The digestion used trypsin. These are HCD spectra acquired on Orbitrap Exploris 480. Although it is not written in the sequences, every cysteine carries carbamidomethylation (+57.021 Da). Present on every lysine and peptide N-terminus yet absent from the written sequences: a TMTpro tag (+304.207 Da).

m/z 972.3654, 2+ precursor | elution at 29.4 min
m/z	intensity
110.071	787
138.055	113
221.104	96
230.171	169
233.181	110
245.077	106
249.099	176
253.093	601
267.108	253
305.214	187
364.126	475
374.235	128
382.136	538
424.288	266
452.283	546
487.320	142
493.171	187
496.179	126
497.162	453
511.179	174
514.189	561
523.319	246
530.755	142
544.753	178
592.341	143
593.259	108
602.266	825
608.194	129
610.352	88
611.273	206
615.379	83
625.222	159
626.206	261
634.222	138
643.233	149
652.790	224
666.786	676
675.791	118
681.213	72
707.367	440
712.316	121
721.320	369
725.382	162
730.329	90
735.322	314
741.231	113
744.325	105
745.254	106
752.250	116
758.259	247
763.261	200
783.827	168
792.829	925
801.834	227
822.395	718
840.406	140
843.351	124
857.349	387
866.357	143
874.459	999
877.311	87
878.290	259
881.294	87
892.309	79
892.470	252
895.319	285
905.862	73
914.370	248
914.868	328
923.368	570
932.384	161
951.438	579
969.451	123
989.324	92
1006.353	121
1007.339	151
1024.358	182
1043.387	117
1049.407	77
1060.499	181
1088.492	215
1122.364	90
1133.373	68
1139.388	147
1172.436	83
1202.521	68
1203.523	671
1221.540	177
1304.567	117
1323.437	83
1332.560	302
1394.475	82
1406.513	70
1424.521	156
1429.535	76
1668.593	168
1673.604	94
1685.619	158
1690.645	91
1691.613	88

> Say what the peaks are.
y4+ 514.189; y5+ 643.233; y6+ 758.259; y7+ 895.319; y8+ 1024.358; y9+ 1139.388; b1+ 452.283; b2+ 523.319; b6+ 1049.407; y2-NH3+ 245.077; y4-H2O+ 496.179; y4-NH3+ 497.162; y5-H2O+ 625.222; y5-NH3+ 626.206; y6-NH3+ 741.231; y7-H2O+ 877.311; y7-NH3+ 878.290; y8-H2O+ 1006.353; y8-NH3+ 1007.339; y9-NH3+ 1122.364; y11-H3PO4+ 1323.437; y12-H3PO4+ 1394.475; b3-H3PO4+ 592.341; b4-H3PO4+ 707.367; b5-H3PO4+ 822.395; b6-H3PO4+ 951.438; b7-H3PO4+ 1088.492; b7-H3PO4++ 544.753; b8-H3PO4+ 1203.523; b8-H3PO4++ 602.266; b9-H3PO4+ 1332.560; b9-H3PO4++ 666.786; b10-H3PO4++ 735.322; b11-H3PO4++ 792.829; b12-H3PO4++ 857.349; a1+ 424.288; EH-H2O internal 249.099; HD internal 253.093; EH internal 267.108; DEH-H2O internal 364.126; DEH internal 382.136; EHDE internal 511.179; immonium H 110.071; tag ion 305.214

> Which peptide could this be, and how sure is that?
1. FAS[Phospho]DDEHDEHDEN (99%)